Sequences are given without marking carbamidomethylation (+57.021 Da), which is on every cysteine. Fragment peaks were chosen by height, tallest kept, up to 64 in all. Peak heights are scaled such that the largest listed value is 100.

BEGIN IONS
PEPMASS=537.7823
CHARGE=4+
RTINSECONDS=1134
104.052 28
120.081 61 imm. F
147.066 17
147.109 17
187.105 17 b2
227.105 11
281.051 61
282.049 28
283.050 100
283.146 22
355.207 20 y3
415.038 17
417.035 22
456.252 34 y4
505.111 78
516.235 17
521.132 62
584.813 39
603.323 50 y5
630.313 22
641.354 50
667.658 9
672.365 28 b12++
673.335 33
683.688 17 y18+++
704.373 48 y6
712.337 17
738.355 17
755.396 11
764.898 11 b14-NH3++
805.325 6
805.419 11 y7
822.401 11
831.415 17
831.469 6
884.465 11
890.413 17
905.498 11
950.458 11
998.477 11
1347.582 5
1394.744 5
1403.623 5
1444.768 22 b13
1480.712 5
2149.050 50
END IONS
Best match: VSGLKRDPDEVFTTFTAHK (prob. 90%)
Molecular formula: C96H150N26O30; Precursor error: -0.5 ppm; Bonds covered: 7 of 18; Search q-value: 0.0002; Observed mass: 2147.100 Da; Order not fixed by the main ion series: G3-F12, A17-K19

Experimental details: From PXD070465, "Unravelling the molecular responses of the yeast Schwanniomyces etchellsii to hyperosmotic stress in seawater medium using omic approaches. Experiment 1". Experimental condition: organism: Schwanniomyces etchellsii; strain: CECT 11406; material: yeast cells. Cleavage enzyme: trypsin. MS instrument: TripleTOF 6600+.